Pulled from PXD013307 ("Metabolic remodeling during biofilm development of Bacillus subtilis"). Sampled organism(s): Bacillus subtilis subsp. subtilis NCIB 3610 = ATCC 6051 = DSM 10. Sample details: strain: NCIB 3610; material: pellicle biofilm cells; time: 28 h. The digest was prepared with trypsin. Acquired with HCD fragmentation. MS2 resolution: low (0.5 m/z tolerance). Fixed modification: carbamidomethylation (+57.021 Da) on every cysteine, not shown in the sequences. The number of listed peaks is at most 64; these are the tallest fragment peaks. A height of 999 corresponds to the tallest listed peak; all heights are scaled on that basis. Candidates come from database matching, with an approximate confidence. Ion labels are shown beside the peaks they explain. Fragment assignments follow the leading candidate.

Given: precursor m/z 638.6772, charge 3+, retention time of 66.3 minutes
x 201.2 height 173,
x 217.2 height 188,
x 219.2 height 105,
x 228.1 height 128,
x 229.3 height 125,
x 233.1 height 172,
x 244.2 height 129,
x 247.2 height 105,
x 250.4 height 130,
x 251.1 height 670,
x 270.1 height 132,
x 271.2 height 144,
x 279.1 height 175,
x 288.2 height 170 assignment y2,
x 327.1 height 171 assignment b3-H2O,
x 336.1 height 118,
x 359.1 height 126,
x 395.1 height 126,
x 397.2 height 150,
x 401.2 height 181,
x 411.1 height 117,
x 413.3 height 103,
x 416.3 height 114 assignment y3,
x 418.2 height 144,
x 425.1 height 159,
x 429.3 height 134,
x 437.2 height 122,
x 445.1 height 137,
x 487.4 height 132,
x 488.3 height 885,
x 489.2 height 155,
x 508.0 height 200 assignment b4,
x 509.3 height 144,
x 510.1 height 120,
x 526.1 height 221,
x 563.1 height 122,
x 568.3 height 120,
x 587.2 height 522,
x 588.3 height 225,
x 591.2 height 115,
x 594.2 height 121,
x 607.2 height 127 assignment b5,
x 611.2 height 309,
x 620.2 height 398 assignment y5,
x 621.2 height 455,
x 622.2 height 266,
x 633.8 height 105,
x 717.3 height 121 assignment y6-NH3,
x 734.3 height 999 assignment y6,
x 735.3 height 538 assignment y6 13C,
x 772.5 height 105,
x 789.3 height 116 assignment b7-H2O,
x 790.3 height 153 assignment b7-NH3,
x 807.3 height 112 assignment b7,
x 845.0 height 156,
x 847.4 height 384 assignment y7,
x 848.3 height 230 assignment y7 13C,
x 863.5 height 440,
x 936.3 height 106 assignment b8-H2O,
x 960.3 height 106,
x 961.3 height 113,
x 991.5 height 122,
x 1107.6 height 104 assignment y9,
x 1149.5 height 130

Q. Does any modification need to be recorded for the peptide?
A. No reportable modification.

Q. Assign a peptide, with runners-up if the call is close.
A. ENTYVTVFLLNGFQLR [0.99]